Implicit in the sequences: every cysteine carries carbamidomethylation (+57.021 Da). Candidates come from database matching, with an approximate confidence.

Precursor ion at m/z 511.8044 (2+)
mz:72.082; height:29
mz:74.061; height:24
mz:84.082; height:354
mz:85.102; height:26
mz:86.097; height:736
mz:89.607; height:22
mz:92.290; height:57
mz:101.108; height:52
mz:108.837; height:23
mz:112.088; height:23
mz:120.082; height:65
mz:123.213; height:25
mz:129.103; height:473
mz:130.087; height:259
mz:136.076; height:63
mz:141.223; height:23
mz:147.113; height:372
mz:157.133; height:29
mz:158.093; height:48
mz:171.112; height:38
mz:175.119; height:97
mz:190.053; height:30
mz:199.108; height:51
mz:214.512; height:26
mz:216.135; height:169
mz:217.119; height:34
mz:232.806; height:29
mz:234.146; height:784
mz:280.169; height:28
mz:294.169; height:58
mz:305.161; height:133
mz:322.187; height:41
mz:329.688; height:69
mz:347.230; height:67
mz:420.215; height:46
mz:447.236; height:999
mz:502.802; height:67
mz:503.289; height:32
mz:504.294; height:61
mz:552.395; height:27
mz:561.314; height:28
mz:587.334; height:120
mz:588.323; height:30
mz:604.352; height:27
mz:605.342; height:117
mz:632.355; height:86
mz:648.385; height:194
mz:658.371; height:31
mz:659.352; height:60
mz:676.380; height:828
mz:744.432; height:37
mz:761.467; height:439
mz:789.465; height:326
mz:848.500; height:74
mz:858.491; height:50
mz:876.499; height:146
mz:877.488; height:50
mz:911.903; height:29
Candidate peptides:
1. RIYATAISK 0.99
Modifications: none
Backbone bonds with an ion: 5 of 8
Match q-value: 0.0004
Source protein: Capsule polysaccharide biosynthesis protein (FUG_LOCUS35089, A0A4U9EI17)
Location: 240-248
Order not shown by the fragments: R1-A4
Ion assignments: y1+ = 147.11; y2+ = 234.15; y3+ = 347.23; b4+ = 504.29; b5+ = 605.34; b6+ = 676.38; b7+ = 789.47; b8+ = 876.50; y1-H2O+ = 129.10; y1-NH3+ = 130.09; y2-H2O+ = 216.14; y2-NH3+ = 217.12; b5-H2O+ = 587.33; b5-H2O++ = 294.17; b6-H2O+ = 658.37; b6-NH3+ = 659.35; b6-H2O++ = 329.69; b8-H2O+ = 858.49; a6+ = 648.39; a7+ = 761.47; a8+ = 848.50; parent-H2O++ = 502.80; parent-NH3++ = 503.29; T immonium = 74.06; K-NH3 immonium = 84.08; L/I immonium = 86.10; K immonium = 101.11; R-NH3 immonium = 112.09; Y immonium = 136.08

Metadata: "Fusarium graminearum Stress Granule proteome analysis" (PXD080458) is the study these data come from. The analysed material came from Fusarium graminearum. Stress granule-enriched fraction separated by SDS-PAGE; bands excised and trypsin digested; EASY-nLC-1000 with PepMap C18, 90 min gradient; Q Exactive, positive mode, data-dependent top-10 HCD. Proteolysis: trypsin. The mass spectrometer used for acquisition was Q Exactive.